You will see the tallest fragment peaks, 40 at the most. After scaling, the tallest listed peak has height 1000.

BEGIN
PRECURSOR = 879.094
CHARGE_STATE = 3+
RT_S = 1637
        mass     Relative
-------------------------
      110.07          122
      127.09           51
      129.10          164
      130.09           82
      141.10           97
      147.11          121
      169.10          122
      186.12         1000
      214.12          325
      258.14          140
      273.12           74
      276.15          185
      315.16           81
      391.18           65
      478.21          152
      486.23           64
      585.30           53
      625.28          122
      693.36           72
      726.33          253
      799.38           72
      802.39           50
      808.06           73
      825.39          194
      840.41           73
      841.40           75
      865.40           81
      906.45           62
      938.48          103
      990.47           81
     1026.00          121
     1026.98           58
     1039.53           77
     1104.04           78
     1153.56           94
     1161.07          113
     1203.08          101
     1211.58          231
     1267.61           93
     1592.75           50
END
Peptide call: NVTNGVAHIHSTHNNTIVTFSDEK 99%
Modifications: none
Calculated mass: 2634.2786 Da
Cleavages seen: 19 of 23
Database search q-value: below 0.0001
Neutral mass: 2634.260 Da
Marked peaks: a_2 186.12, b_2 214.12, y_6 726.33, y_22^2 1211.58, y_7 825.39, y_2 276.15, y_1-H2O 129.10, y_4 478.21, y_2-H2O 258.14, y_5 625.28, imm(H) 110.07, y_1 147.11, y_18^2 1026.00, y_21^2 1161.07, y_8 938.48, y_22-NH3^2 1203.08, y_10 1153.56, y_11 1267.61, y_1-NH3 130.09, b_3 315.16, y_17^2 990.47, y_15^2 865.40, y_20^2 1104.04, y_9 1039.53, int TNG 273.12, y_22^3 808.06, b_16-H2O^2 840.41, y_3 391.18, b_5 486.23, b_6 585.30, y_14 1592.75

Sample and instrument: Protease: trypsin. Mass spectrometer Orbitrap Exploris 480, fragmentation HCD.